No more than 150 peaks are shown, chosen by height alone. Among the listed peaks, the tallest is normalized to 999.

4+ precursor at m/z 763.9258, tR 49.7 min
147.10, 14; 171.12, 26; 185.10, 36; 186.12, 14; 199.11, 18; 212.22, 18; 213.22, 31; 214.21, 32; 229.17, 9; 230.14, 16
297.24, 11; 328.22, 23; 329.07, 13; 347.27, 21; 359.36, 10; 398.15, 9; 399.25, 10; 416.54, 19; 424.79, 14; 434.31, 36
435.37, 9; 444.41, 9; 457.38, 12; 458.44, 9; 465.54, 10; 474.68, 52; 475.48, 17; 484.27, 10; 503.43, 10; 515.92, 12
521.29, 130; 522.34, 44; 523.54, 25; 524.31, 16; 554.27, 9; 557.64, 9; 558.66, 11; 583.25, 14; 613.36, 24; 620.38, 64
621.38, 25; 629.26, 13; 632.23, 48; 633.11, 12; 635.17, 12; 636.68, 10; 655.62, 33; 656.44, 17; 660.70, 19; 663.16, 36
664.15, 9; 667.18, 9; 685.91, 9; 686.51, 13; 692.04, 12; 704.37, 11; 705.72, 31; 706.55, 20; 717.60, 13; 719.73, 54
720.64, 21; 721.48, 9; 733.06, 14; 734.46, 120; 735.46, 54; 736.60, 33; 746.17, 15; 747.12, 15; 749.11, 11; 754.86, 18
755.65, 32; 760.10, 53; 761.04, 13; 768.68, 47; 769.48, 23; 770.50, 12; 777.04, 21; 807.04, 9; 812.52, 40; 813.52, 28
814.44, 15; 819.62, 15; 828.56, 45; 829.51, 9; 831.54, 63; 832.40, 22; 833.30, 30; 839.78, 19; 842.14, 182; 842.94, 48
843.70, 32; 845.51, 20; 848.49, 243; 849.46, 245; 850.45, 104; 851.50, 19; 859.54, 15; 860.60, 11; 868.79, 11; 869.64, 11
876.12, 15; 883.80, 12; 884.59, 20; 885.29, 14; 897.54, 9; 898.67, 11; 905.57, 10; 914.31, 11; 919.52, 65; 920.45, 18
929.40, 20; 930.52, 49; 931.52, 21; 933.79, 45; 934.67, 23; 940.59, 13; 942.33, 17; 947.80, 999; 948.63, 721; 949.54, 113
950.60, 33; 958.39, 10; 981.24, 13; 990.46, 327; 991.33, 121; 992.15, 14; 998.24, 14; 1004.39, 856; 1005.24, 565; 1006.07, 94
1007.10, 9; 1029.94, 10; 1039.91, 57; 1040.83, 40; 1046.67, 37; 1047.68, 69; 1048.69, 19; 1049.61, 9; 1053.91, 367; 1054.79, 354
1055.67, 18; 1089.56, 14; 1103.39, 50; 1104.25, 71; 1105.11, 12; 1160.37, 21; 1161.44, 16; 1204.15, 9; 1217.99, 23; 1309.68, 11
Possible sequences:
#1 LVEIDPTRNRDLIFPGGIVVNNVSSSIK [0.98]
Modifications: none; Chemical formula: C135H226N38O42; Calculated monoisotopic mass: 3051.6717 Da; Mass error: +0.8 ppm; Bond coverage: 10 of 27; Measured neutral mass: 3051.674 Da; Residues whose order the peaks leave open: L1-V2, E3-F14, P15-I18, S26-K28
Ion assignments: {"347.27": "y_3", "434.31": "y_4", "521.29": "y_5", "620.38": "y_6", "734.46": "y_7", "848.49": "y_8", "1046.67": "y_10", "213.22": "b_2", "842.14": "b_14^2+", "1004.39": "b_18^2+", "1053.91": "b_19^2+", "1103.39": "b_20^2+", "1160.37": "b_21^2+", "831.54": "y_8-NH3", "947.80": "b_17^2+ or y_26^3+", "435.37": "y_4 M+1", "522.34": "y_5 M+1", "621.38": "y_6 M+1", "735.46": "y_7 M+1", "832.40": "y_8-NH3 M+1"}

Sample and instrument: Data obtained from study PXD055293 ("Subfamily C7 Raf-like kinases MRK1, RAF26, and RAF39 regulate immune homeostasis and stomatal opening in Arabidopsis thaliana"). Sample species: Arabidopsis thaliana. Sample conditions: extract: anti-GFP immunoprecipitation. Cleavage enzyme: trypsin. These spectra were measured on Orbitrap Fusion. Expect fragment mass errors of up to 0.5 m/z.